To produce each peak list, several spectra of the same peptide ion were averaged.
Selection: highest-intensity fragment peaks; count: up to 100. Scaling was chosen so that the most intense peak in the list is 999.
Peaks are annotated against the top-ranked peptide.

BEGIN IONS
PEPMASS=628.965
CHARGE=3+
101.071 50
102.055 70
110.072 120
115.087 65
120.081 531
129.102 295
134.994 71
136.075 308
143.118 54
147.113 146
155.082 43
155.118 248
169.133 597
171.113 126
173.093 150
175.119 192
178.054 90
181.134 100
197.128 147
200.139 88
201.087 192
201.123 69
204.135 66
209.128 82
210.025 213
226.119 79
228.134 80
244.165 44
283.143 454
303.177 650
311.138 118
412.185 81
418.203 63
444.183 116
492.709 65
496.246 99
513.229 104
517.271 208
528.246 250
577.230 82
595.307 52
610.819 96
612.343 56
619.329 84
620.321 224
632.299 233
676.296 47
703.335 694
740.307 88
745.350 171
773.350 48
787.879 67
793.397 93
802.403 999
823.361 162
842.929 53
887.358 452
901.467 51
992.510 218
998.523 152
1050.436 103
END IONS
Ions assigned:
175.119,y1
303.177,y2
418.203,y3
517.271,y4
632.299,y5
703.335,y6
802.403,y7
901.467,y8
998.523,y9
787.879,y14++
311.138,b2
887.358,b7
444.183,b7++
492.709,b8++
823.361,b7-CH4SO
676.296,b12-NH3++
283.143,a2
143.118,internal-VA-CO
169.133,internal-PV-CO
171.113,internal-VA
197.128,internal-PV
101.071,immonium Q
102.055,immonium E
120.081,immonium F
136.075,immonium Y
Proposed sequence: FYDKEGM[+15.9949]PVVADVDQR 99%
PTMs: oxidation on M7
Elemental formula: C82H125N21O28S
Theoretical neutral mass: 1883.8724 Da
Matched intensity: 61%
Species: Escherichia coli

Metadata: The sample comes from Escherichia coli. Fragmentation by HCD.